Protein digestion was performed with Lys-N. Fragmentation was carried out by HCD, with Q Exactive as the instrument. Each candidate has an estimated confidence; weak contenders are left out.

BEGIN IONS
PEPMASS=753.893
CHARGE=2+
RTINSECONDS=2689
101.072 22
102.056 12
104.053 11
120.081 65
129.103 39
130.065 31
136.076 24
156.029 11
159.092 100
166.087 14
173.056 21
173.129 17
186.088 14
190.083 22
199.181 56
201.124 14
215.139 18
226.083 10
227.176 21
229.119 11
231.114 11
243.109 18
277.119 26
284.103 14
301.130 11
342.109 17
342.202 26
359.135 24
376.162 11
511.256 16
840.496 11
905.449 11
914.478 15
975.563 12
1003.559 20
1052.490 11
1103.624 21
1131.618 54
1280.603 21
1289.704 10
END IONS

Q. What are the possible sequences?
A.
1. ILDLGRTAYQWNG [99%]

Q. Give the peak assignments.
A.
159.092,immonium W
199.181,a2
1131.618,b10
342.202,b3
136.076,immonium Y
359.135,y3-NH3
101.072,immonium Q
190.083,y2
1103.624,a10
227.176,b2
173.056,y2-NH3
1280.603,y11
1003.559,b9
201.124,internal-LD-CO
975.563,a9
229.119,internal-LD
1052.490,y9
840.496,b8
301.130,internal-WN
376.162,y3

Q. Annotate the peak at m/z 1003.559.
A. For m/z 1003.559, the assignment is b9: the first 9 residues (ILDLGRTAY), charge 1+.